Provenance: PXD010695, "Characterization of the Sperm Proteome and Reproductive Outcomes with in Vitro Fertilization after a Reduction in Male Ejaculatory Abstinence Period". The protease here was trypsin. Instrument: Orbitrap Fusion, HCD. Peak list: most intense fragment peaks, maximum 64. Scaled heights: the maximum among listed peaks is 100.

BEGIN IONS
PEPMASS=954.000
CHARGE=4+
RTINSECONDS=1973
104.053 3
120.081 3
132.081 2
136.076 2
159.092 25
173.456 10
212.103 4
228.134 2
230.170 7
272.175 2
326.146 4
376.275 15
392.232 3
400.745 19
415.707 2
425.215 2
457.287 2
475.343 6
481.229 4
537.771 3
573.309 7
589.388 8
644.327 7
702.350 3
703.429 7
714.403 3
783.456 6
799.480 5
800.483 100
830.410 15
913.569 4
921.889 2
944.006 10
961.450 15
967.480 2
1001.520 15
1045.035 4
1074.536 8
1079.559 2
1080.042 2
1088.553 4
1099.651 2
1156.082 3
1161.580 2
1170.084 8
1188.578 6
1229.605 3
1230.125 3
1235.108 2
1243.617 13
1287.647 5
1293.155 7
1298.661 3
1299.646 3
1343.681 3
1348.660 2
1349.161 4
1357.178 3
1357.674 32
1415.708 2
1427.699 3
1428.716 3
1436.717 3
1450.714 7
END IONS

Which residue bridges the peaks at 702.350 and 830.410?
The residue matching the gap of 128.060 is glutamine (Q), residue mass 128.059.

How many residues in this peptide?
Residue count: 26.

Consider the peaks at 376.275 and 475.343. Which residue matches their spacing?
A gap of 99.068 fits valine (V), residue mass 99.068.

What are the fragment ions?
y1 +K[+229.1629]	376.275
y2 +V	475.343
y3 +N	589.388
y4 +N	703.429
y5 +P	800.483
y5^2	400.745
y6 +I	913.569
y6^2	457.287
y7 +W	1099.651
b3 +[+229.1629]-EVD	573.309
b4 +E	702.350
b5 +Q	830.410
b6 +M	961.450
b7 +L	1074.536
b8 +N	1188.578
b9 +V	1287.647
b10 +Q	1415.708
b12^2 +NK[+229.1629]	944.006
b13^2 +N[+0.9840]	1001.520
b14^2 +S	1045.035
b15^2 +S	1088.553
b16^2 +Y	1170.084
b17^2 +F	1243.617
b18^2 +V	1293.155
b19^2 +E	1357.674
b20^2 +W	1450.714
y5-17	783.456
y5-17^2	392.232
b15-17^2	1080.042
b16-17^2	1161.580
b17-17^2	1235.108
b19-18^2	1348.660
b19-17^2	1349.161
PN internal	212.103
LN internal	228.134
PNN internal	326.146
PNNV internal	425.215
imm(M)	104.053
imm(F)	120.081
imm(Y)	136.076
imm(W)	159.092
tag ion	230.170

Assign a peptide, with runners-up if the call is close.
[+229.1629]-EVDEQMLNVQNK[+229.1629]N[+0.9840]SSYFVEWIPNNVK[+229.1629]
P(correct): 95%

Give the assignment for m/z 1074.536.
The ion at m/z 1074.536 is b7, corresponding to the first 7 residues (EVDEQML), charge 1+.

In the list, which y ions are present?
y1, y2, y3, y4, y5, y6 and y7.

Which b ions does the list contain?
b3, b4, b5, b6, b7, b8, b9, b10, b12, b13, b14, b15, b16, b17, b18, b19 and b20.

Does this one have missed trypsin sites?
Missed cleavages: 1; C-terminal to K12.